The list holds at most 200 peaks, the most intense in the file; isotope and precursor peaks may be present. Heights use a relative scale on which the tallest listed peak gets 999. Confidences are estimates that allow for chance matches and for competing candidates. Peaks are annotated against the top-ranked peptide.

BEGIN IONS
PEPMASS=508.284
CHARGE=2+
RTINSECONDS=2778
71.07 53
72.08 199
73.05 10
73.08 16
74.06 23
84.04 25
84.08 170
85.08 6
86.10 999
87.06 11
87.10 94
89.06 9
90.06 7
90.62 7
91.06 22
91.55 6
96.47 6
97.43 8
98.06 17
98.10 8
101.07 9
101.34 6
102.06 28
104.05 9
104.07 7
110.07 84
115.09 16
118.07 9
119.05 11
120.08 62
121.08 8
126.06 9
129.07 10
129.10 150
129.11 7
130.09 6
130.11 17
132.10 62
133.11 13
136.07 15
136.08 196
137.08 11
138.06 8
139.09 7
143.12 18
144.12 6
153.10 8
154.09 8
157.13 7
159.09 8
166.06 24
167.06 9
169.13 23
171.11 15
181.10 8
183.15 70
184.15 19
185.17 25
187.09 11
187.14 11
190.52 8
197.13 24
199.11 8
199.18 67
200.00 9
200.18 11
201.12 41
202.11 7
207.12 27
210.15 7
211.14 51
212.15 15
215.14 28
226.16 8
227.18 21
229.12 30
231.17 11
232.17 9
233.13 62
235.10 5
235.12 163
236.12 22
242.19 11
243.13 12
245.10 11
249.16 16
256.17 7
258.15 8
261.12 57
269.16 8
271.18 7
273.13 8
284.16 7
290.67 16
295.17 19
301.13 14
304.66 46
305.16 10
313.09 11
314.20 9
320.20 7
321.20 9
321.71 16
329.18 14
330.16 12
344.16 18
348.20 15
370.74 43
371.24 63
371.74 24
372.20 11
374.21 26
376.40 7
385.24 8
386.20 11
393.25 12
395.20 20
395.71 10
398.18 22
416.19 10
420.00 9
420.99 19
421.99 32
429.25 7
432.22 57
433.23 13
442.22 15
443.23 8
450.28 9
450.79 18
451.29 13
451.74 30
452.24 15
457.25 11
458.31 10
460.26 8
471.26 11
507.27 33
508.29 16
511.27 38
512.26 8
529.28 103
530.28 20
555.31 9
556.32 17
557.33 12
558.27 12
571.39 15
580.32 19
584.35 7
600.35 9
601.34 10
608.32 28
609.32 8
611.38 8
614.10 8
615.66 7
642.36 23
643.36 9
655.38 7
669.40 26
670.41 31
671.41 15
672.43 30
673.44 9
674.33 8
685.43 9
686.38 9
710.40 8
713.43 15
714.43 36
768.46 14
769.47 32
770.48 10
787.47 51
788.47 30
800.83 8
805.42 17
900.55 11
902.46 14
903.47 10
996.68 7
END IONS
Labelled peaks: 132.10 y1, 295.17 y2, 432.22 y3, 529.28 y4, 642.36 y5, 805.42 y6, 451.74 y7^2, 211.14 b2, 374.21 b3, 584.35 b5, 511.27 y4-18, 183.15 a2, 207.12 internal PH-28, 233.13 internal PY-28, 235.12 internal PH, 261.12 internal PY, 273.13 internal HY-28, 301.13 internal HY, 348.20 internal LPH, 398.18 internal PHY, 471.26 internal PYLP, 608.32 internal PYLPH, 86.10 immonium L/I, 110.07 immonium H, 136.08 immonium Y, 87.10 immonium L/I iso1, 133.11 y1 iso1, 137.08 immonium Y iso1, 184.15 a2 iso1, 212.15 b2 iso1, 236.12 internal PH iso1, 433.23 y3 iso1, 452.24 y7^2 iso1, 530.28 y4 iso1, 609.32 internal PYLPH iso1, 643.36 y5 iso1
Peptide matches:
1. LPYLPHYI (0.99)
Explained intensity: 48%
Protein: Protein transport protein Sec16A (SEC16A, O15027)
Measured neutral mass: 1014.553 Da
Order not fixed by the main ion series: none

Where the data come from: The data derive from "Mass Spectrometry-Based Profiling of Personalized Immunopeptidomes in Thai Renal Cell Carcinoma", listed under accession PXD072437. Taxon: Homo sapiens. Sample details: material: kidney tumour tissue; clinical group: renal cell carcinoma; extract: HLA class I immunopeptides (W6/32 immunoprecipitation); fraction: 6. The peptides were not produced by a protease digestion step. Instrument = Q Exactive HF.